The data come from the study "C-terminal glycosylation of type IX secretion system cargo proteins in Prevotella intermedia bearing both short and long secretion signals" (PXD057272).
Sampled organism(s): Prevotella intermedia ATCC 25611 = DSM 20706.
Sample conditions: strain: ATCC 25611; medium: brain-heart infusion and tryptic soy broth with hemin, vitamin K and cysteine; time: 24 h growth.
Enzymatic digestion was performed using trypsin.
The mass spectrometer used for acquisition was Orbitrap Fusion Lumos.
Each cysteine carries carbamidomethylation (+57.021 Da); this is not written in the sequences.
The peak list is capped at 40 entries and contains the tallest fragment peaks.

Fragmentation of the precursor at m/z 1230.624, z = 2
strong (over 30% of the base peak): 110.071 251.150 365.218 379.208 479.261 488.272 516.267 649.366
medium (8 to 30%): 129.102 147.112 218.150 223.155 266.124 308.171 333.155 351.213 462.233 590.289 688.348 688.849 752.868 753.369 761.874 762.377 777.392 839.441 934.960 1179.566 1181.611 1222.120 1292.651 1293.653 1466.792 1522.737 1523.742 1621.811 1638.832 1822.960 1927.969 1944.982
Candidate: HLGAHPFSGFQLTEVW[+3.9949]GLNFAK (possible, 45%) / HLGAHPFSGFQITEVW[+3.9949]GLNFAK (possible, 45%)
Observed mass: 2459.233 Da
Peak assignments (first sequence): 110.07 is imm H; 129.10 is y1-H2O+; 147.11 is y1+; 218.15 is y2+; 223.16 is a2+; 251.15 is b2+; 266.12 is int GAH; 308.17 is b3+; 333.16 is int GFQ; 351.21 is a4+; 365.22 is y3+; 379.21 is b4+; 462.23 is y4-NH3+; 479.26 is y4+; 488.27 is a5+; 516.27 is b5+; 590.29 is b11++; 649.37 is y6+; 688.35 is b13-H2O++; 688.85 is b13-H2O++ iso1; 752.87 is b14-H2O++; 753.37 is b14-H2O++ iso1; 761.87 is b14++; 762.38 is b14++ iso1; 839.44 is y7+; 934.96 is b17++; 1179.57 is b11+; 1222.12 is precursor-NH3++; 1292.65 is b12+; 1293.65 is b12+ iso1; 1522.74 is b14+; 1523.74 is b14+ iso1; 1621.81 is b15+; 1927.97 is y17-NH3+; 1944.98 is y17+